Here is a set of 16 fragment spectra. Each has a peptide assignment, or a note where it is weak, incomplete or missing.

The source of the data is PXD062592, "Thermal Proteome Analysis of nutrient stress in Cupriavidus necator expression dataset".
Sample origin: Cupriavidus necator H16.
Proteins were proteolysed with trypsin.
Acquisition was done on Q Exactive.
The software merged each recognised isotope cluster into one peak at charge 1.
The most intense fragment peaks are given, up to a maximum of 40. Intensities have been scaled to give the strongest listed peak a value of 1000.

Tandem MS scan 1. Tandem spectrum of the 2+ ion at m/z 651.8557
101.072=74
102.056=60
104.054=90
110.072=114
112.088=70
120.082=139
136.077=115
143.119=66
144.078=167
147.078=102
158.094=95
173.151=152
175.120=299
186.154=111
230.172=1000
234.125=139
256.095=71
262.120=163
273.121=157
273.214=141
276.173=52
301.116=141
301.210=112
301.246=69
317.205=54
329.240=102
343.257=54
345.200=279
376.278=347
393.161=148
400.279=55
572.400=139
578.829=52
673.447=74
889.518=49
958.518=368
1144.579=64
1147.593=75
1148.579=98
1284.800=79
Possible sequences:
1. [TMT6plex]-DPIGTC[Carbamidomethyl]VGVR 0.50
2. anything else 0.50
Observed mass: 1301.697 Da
Fragment assignments: immonium R-NH3 = 112.088; y1-NH3 = 158.094; y1 = 175.120; intact tag = 230.172; a1 = 317.205; b1 = 345.200; y9 = 958.518

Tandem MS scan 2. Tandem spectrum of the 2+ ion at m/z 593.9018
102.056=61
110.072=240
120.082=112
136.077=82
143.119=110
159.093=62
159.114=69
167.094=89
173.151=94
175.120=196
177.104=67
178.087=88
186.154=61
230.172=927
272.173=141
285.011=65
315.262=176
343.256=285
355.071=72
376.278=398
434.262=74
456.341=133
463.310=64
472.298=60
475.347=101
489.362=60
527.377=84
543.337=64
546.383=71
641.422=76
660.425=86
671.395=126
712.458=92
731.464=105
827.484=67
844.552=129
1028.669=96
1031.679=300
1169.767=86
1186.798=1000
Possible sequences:
1. [TMT6plex]-ILANAVK[TMT6plex] 0.70
2. [TMT6plex]-LLANAVK[TMT6plex] 0.30
These differ only by I and L, which have the same mass.
Observed mass: 1185.789 Da
Fragment assignments (best match): intact tag = 230.172; a1 = 315.262; b1 = 343.256; y1 = 376.278; b2 = 456.341; y2 = 475.347; b3 = 527.377; y3 = 546.383; b4 = 641.422; y4 = 660.425; b5 = 712.458; y5 = 731.464; y6 = 844.552; precursor = 1186.798

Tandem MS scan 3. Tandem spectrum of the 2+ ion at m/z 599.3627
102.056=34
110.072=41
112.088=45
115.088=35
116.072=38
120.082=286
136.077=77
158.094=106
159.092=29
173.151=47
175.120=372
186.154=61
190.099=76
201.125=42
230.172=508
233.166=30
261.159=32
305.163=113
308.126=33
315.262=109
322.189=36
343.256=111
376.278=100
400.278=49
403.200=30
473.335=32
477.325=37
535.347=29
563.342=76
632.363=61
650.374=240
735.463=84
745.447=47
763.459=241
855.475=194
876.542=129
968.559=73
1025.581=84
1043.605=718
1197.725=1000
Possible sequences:
1. [TMT6plex]-IGYSLLFR 0.99
Cleavages seen: 7 of 7 | Protein: Malate dehydrogenase (mdh, Q0K8F5) | Organism: Cupriavidus necator | Observed mass: 1196.711 Da | Cleavage: one end was not made by the enzyme
Fragment assignments: immonium R-NH3 = 112.088; immonium F = 120.082; immonium Y = 136.077; y1-NH3 = 158.094; y1 = 175.120; internal-SL = 201.125; intact tag = 230.172; internal-LF-CO = 233.166; internal-LF = 261.159; y2-NH3 = 305.163; internal-GYS = 308.126; a1 = 315.262; y2 = 322.189; b1 = 343.256; b2 = 400.278; a3 = 535.347; b3 = 563.342; b4-H2O = 632.363; b4 = 650.374; a5 = 735.463; b5-H2O = 745.447; b5 = 763.459; y7 = 855.475; b6 = 876.542; precursor = 1197.725

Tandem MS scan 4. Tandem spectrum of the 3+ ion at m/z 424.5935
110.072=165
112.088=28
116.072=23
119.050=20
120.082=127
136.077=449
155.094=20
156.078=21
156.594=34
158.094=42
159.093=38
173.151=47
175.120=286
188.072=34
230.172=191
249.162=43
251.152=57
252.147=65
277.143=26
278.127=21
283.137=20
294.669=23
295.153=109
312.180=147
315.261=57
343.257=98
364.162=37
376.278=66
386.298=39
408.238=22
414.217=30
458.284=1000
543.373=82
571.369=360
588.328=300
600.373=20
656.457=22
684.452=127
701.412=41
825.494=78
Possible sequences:
1. [TMT6plex]-IDILYLHR 0.99
Cleavages seen: 6 of 7 | Protein: Aldo/keto reductase (H16_B2508, Q0JY84) | Organism: Cupriavidus necator | Observed mass: 1270.759 Da | Cleavage: one end was not made by the enzyme
Fragment assignments: immonium H = 110.072; immonium R-NH3 = 112.088; immonium Y = 136.077; y2²⁺ = 156.594; y1-NH3 = 158.094; y1 = 175.120; intact tag = 230.172; internal-LH = 251.152; y4²⁺ = 294.669; y2-NH3 = 295.153; y2 = 312.180; a1 = 315.261; b1 = 343.257; y3-NH3 = 408.238; internal-YLH = 414.217; b2 = 458.284; a3 = 543.373; b3 = 571.369; y4 = 588.328; a4 = 656.457; b4 = 684.452; y5 = 701.412

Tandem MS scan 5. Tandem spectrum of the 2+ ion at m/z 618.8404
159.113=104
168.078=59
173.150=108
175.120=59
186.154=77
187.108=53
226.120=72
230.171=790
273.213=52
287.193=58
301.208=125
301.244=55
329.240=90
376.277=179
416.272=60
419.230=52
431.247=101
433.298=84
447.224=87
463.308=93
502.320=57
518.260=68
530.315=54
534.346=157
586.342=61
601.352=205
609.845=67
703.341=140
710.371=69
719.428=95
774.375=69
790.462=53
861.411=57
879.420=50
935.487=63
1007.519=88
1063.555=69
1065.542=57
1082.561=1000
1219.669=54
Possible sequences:
1. [TMT6plex]-GC[Carbamidomethyl]AGQASK[TMT6plex] 0.99
Cleavages seen: 6 of 7 | Protein: Fructose-bisphosphate aldolase, plasmid (cbbAP, Q59101) | Organism: Cupriavidus necator | Observed mass: 1235.666 Da | Cleavage: one end was not made by the enzyme
Fragment assignments: intact tag = 230.171; b1 = 287.193; y1 = 376.277; a2 = 419.230; b2 = 447.224; y2 = 463.308; b3 = 518.260; y3 = 534.346; precursor-H2O²⁺ = 609.845; b5 = 703.341; y5 = 719.428; b6 = 774.375; y6 = 790.462; b7 = 861.411

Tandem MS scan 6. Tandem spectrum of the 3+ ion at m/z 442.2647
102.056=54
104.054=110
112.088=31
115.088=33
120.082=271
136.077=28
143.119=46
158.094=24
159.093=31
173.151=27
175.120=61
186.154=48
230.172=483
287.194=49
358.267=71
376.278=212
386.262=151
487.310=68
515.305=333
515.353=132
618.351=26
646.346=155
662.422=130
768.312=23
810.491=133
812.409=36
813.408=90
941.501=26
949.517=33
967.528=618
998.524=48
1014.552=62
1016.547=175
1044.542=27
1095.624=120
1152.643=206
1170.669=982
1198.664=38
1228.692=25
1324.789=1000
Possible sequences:
1. [TMT6plex]-GVEMFRK[TMT6plex] 0.98
Cleavages seen: 5 of 6 | Protein: Elongation factor Tu (tuf1, Q0K5Z9) | Organism: Cupriavidus necator | Observed mass: 1323.772 Da | Cleavage: one end was not made by the enzyme
Fragment assignments: immonium E = 102.056; immonium M = 104.054; immonium R-NH3 = 112.088; immonium F = 120.082; intact tag = 230.172; b1 = 287.194; a2 = 358.267; y1 = 376.278; b2 = 386.262; a3 = 487.310; b3 = 515.305; y2-NH3 = 515.353; a4 = 618.351; b4 = 646.346; y3-NH3 = 662.422; y4 = 810.491; b6 = 949.517; precursor = 1324.789

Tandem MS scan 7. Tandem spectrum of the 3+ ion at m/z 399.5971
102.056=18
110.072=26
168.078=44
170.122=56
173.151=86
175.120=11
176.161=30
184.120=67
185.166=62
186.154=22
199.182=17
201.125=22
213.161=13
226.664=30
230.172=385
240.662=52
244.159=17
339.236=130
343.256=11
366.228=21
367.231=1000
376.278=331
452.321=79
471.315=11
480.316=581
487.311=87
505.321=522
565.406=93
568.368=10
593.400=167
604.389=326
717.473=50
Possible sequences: no peptide assigned
Observed mass: 1195.769 Da

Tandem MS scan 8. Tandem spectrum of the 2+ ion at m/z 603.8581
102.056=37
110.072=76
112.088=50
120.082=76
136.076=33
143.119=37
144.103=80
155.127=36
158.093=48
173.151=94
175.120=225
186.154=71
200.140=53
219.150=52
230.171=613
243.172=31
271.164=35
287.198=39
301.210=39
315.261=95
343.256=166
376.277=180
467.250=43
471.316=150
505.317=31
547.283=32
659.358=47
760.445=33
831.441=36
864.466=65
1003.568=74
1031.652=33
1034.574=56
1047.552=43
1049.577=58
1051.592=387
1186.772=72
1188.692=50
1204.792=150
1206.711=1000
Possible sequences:
1. [TMT6plex]-LGGSGTEK[TMT6plex] 0.40
2. anything else 0.60
Observed mass: 1205.702 Da
Fragment assignments: immonium E = 102.056; intact tag = 230.171; a1 = 315.261; b1 = 343.256; y1 = 376.277; y2 = 505.317; b7 = 831.441; y7 = 864.466; precursor = 1206.711

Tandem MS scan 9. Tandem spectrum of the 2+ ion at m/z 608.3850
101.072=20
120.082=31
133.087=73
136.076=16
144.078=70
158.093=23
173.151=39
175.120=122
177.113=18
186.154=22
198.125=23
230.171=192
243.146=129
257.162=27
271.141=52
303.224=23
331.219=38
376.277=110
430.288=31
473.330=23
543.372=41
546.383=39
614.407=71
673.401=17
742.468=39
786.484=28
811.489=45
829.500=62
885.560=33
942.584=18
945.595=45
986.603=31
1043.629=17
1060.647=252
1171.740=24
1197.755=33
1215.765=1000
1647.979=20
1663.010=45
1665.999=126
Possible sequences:
1. [TMT6plex]-TVLAQSIVR 0.99
Cleavages seen: 8 of 8 | Protein: Chaperonin GroEL (groEL, Q0KDR7) | Organism: Cupriavidus necator | Observed mass: 1214.755 Da | Cleavage: one end was not made by the enzyme
Fragment assignments: immonium Q = 101.072; y1-NH3 = 158.093; y1 = 175.120; intact tag = 230.171; y2-NH3 = 257.162; a1 = 303.224; b1 = 331.219; b2 = 430.288; b3 = 543.372; b4 = 614.407; y6 = 673.401; b5 = 742.468; y7 = 786.484; b6-H2O = 811.489; b6 = 829.500; y8 = 885.560; b7 = 942.584; precursor = 1215.765

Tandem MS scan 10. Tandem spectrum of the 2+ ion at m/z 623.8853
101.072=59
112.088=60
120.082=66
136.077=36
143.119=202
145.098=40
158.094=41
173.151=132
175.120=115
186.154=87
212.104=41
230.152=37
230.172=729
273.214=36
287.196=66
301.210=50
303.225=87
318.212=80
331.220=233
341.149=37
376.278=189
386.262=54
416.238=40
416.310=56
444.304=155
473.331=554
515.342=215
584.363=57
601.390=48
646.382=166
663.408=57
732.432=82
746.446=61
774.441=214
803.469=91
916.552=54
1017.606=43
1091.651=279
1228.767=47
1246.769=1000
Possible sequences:
1. [TMT6plex]-TIAMQPK[TMT6plex] 0.99
Cleavages seen: 6 of 6 | Protein: Cytochrome c1 (qcrC, Q0K6A7) | Organism: Cupriavidus necator | Observed mass: 1245.756 Da | Cleavage: one end was not made by the enzyme
Fragment assignments: immonium Q = 101.072; intact tag = 230.172; a1 = 303.225; b1 = 331.220; y1 = 376.278; a2 = 416.310; b2 = 444.304; y2 = 473.331; b3 = 515.342; y3-NH3 = 584.363; y3 = 601.390; b4 = 646.382; y4 = 732.432; a5 = 746.446; b5 = 774.441; y5 = 803.469; y6 = 916.552; precursor = 1246.769

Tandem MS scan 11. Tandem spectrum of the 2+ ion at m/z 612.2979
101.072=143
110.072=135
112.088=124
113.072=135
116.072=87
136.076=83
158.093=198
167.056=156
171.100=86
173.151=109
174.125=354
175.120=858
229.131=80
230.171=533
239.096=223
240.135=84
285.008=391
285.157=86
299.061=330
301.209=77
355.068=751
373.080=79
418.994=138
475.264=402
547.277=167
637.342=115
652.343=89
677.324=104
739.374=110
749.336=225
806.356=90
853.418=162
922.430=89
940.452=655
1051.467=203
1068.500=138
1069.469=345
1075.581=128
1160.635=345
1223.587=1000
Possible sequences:
1. [TMT6plex]-AMDSDGTAAR 0.99
Cleavages seen: 5 of 9 | Protein: Peroxiredoxin (bcp, Q0KEW4) | Organism: Cupriavidus necator | Observed mass: 1222.581 Da | Cleavage: one end was not made by the enzyme
Fragment assignments: immonium R-NH3 = 112.088; y1-NH3 = 158.093; y1 = 175.120; y2-NH3 = 229.131; intact tag = 230.171; b1 = 301.209; y5 = 475.264; b3 = 547.277; y7 = 677.324; b5 = 749.336; b6 = 806.356; precursor = 1223.587

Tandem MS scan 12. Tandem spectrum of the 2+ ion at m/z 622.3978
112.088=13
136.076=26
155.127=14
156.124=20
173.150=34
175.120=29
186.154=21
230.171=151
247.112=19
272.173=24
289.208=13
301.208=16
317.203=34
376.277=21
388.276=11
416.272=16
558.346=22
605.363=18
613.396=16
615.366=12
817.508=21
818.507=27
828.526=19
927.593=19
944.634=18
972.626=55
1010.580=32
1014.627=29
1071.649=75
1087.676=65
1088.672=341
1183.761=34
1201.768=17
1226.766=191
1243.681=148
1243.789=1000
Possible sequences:
1. [TMT6plex]-SVQAK[TMT6plex]PR 0.70
2. anything else 0.30
Observed mass: 1242.781 Da
Fragment assignments: immonium R-NH3 = 112.088; y1 = 175.120; intact tag = 230.171; y2 = 272.173; a1 = 289.208; b1 = 317.203; a2 = 388.276; b2 = 416.272; precursor-H2O²⁺ = 613.396; b4 = 615.366; y5 = 828.526; y6 = 927.593; a5 = 944.634; b5 = 972.626; precursor = 1243.789

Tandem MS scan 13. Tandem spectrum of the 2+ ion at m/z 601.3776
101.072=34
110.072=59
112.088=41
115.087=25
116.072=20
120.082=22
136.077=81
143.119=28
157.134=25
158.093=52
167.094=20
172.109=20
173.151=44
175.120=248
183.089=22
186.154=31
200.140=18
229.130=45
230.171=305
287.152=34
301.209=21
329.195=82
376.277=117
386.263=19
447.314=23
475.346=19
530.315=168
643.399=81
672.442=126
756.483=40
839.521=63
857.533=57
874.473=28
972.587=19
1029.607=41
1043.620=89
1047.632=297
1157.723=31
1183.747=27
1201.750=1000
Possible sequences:
1. [TMT6plex]-KGDILTVAR 0.65
2. K[TMT6plex]GDILTVAR 0.15
3. anything else 0.20
These differ only in where the modification sits.
Observed mass: 1200.741 Da
Fragment assignments (best match): immonium R-NH3 = 112.088; y1-NH3 = 158.093; y1 = 175.120; y2-NH3 = 229.130; intact tag = 230.171; b3 = 530.315; b4 = 643.399; y6 = 672.442; b5 = 756.483; b6-H2O = 839.521; b6 = 857.533; precursor = 1201.750

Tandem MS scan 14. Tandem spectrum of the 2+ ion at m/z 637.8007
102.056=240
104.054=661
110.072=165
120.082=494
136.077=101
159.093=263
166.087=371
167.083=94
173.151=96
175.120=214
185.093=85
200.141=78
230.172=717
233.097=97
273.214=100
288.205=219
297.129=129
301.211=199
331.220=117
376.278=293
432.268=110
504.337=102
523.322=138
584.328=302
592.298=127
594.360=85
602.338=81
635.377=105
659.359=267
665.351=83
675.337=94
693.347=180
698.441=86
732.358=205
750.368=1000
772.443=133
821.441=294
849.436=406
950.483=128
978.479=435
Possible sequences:
1. [TMT6plex]-TTC[Carbamidomethyl]TGVEMF 0.99
Cleavages seen: 8 of 8 | Protein: Elongation factor Tu (tuf1, Q0K5Z9) | Organism: Cupriavidus necator | Observed mass: 1273.587 Da | Cleavage: one end was not made by the enzyme
Fragment assignments: immonium E = 102.056; immonium M = 104.054; immonium F = 120.082; y1 = 166.087; intact tag = 230.172; y2 = 297.129; b1 = 331.220; b2 = 432.268; b3 = 592.298; a4 = 665.351; b4-H2O = 675.337; b4 = 693.347; b5-H2O = 732.358; b5 = 750.368; a6 = 821.441; b6 = 849.436; a7 = 950.483; b7 = 978.479

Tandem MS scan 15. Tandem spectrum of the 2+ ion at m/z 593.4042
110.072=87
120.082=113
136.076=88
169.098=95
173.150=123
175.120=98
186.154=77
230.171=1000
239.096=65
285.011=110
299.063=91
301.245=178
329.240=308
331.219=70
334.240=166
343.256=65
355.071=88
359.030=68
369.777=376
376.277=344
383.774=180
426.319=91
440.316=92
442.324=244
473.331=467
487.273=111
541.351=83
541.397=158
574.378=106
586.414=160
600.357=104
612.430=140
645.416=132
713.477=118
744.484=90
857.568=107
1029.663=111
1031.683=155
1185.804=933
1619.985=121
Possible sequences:
1. [TMT6plex]-VLVATPK[TMT6plex] 0.99
Cleavages seen: 6 of 6 | Protein: Probable extra-cytoplasmic solute receptor (H16_B0053, Q0K565) | Organism: Cupriavidus necator | Observed mass: 1184.794 Da | Cleavage: one end was not made by the enzyme
Fragment assignments: intact tag = 230.171; a1 = 301.245; b1 = 329.240; y1 = 376.277; b2 = 442.324; y2 = 473.331; b3 = 541.397; y3 = 574.378; b4 = 612.430; y4 = 645.416; b5 = 713.477; y5 = 744.484; y6 = 857.568; precursor = 1185.804

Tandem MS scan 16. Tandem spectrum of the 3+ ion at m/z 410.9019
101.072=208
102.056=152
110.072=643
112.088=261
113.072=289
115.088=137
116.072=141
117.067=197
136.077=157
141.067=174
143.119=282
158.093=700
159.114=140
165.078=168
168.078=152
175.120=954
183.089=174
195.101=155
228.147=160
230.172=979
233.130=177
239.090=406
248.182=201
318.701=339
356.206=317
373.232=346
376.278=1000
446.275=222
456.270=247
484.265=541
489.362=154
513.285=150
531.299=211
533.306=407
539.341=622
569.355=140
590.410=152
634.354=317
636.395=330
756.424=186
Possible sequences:
1. RAQQLTSSAIR 0.99
Cleavages seen: 7 of 10 | Protein: PLP-dependent aminotransferase family protein (H16_A2662, Q0K8C9) | Organism: Cupriavidus necator | Observed mass: 1229.684 Da
Fragment assignments: immonium Q = 101.072; immonium R-NH3 = 112.088; y1-NH3 = 158.093; y1 = 175.120; b2 = 228.147; b3 = 356.206; y4 = 446.275; a4 = 456.270; b4 = 484.265; y5 = 533.306; y6 = 634.354